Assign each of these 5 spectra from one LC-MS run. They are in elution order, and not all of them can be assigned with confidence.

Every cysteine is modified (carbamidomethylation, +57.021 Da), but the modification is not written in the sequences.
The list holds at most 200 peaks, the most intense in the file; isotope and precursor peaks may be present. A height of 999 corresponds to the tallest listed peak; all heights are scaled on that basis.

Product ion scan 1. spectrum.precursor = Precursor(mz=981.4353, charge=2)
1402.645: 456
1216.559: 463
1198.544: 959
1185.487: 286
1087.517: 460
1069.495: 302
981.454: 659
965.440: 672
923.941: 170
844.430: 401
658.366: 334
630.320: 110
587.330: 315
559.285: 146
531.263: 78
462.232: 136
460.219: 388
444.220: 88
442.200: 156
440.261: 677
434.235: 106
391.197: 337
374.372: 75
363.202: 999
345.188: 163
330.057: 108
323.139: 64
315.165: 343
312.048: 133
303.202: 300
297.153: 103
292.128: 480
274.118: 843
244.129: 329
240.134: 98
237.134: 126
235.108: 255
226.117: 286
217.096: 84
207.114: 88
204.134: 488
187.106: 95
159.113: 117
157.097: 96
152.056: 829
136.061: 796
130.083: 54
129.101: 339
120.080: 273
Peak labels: Imm-F (120.080), y1-H2O (129.101), internal GV (157.097), y2-NH3 (187.106), y2 (204.134), a2 (207.114), b2-H2O (217.096), internal SGV-H2O (226.117), b2 (235.108), internal HV (237.134), internal SGV (244.129), b3-H2O (274.118), b3 (292.128), y3 (303.202), internal SGVA (315.165), a4 (363.202), b4 (391.197), y4 (440.261), b5-H2O (444.220), b5 (462.232), y5 (587.330), b7-H2O (630.320), y6 (658.366), y8 (844.430), y11-H3PO4 (1087.517), y11 (1185.487), y12-H3PO4 (1216.559), y14-H3PO4 (1402.645)
Rank 1: FSGVASVESSS[Phospho]GEAFHVGK 0.70; FSGVASVESS[Phospho]SGEAFHVGK 0.15; FSGVASVES[Phospho]SSGEAFHVGK 0.15
Too few site-determining ions to place the modification firmly.
Protein: Alpha-2-HS-glycoprotein (AHSG, P12763)

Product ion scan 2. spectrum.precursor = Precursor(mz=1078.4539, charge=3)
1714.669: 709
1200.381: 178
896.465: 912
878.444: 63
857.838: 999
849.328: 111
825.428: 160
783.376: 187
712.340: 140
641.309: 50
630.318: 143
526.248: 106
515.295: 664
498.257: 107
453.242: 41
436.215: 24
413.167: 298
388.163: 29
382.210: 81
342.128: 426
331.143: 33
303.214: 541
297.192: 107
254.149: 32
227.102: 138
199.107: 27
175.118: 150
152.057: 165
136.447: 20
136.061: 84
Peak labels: y1 (175.118), internal PE-CO (199.107), internal PE (227.102), internal PGV (254.149), y2 (303.214), internal MQA (331.143), internal PED (342.128), internal PGVQ (382.210), internal QMQ (388.163), internal PEDA (413.167), b5-NH3 (436.215), b5 (453.242), y4-NH3 (498.257), y4 (515.295), internal PEDAI (526.248), y5 (630.318), internal PGVQMQ (641.309), b7 (712.340), b8 (783.376), y15-H3PO4++ (857.838), b9-H2O (878.444), b9 (896.465), y15-H3PO4 (1714.669)
Rank 1: APGVQMQAIPEDAIPEES[Phospho]GDEDEDDPDKR 0.90
Precursor error: +0.2 ppm
Share of listed intensity explained: 88%
Protein: Histone deacetylase 1 (HDAC1, Q13547)

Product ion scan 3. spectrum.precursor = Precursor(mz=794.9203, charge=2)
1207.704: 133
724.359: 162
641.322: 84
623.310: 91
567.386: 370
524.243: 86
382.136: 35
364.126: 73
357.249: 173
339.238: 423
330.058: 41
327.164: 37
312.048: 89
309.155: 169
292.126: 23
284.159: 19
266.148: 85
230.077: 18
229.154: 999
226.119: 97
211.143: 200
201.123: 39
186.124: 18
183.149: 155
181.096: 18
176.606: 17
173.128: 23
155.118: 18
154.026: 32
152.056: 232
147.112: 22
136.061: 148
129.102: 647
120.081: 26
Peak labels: a2 (173.128), b2 (201.123), y2-H2O (211.143), internal PQ (226.119), y2 (229.154), b3-H3PO4 (284.159), internal PQT-H2O (309.155), internal PQT (327.164), y3-H2O (339.238), y3 (357.249), b3-H2O (364.126), b3 (382.136), y5 (567.386), internal PQTNTV (641.322), b7-H3PO4 (724.359), y11 (1207.704)
Rank 1: IST[Phospho]PQTNTVPIKPL 0.80; IS[Phospho]TPQTNTVPIKPL 0.10
Too few site-determining ions to place the modification firmly.
Protein: WW domain-containing adapter protein with coiled-coil (WAC, Q9BTA9)

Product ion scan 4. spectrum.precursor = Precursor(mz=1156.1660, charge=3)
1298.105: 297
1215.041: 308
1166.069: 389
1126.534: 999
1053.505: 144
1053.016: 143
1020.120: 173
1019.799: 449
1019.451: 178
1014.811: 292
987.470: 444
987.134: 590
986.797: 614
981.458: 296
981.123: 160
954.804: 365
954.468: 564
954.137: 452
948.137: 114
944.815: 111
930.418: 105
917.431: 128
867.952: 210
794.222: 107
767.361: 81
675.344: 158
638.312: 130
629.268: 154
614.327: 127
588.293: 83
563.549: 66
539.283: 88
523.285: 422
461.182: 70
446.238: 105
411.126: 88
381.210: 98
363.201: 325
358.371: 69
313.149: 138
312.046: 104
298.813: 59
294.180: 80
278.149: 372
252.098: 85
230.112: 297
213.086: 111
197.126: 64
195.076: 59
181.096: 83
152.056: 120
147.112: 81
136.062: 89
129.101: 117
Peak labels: y1-H2O (129.101), y1 (147.112), b2-NH3 (213.086), b2 (230.112), y2 (294.180), b3-H3PO4 (313.149), y3-H2O (363.201), y3 (381.210), b3 (411.126), y5 (523.285), internal PPVS[Phospho]PA (629.268), y6 (638.312), y7 (767.361), y8 (930.418), y27+++ (1019.451), y19-H3PO4++ (1053.016), y10 (1126.534)
Rank 1: TQT[Phospho]PPVS[Phospho]PAPQPTEERLPSS[Phospho]PVYEDAASFK 0.65; TQT[Phospho]PPVS[Phospho]PAPQPTEERLPS[Phospho]SPVYEDAASFK 0.15; TQT[Phospho]PPVS[Phospho]PAPQPT[Phospho]EERLPSSPVYEDAASFK 0.05; something unlisted 0.15
Too few site-determining ions to place the modification firmly.
Protein: Src substrate cortactin (CTTN, Q14247)

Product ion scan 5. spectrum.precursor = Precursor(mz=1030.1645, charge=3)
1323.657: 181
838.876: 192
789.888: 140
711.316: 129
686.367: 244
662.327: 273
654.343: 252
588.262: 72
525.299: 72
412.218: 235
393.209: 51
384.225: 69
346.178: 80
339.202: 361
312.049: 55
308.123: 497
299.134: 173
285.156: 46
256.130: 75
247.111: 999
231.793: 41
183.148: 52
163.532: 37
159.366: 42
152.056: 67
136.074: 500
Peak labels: Imm-Y (136.074), y2 (247.111), internal PGT (256.130), internal PSN (299.134), b3 (308.123), internal PLQ (339.202), y3 (346.178), internal IPSN (412.218), internal PSNIL (525.299), internal PSNILE (654.343), y13-H3PO4++ (662.327), y6 (686.367), y13++ (711.316), y16-H3PO4++ (789.888), y16++ (838.876), y13-H3PO4 (1323.657)
Rank 1: SGYIPSNILEPLQPGTPGTQGQS[Phospho]PSRVPM 0.60; something unlisted 0.40

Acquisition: The biological material was derived from Homo sapiens. Conditions of this sample: material: cancer cell line. Digestion was done with trypsin. These spectra were measured on Q Exactive Plus.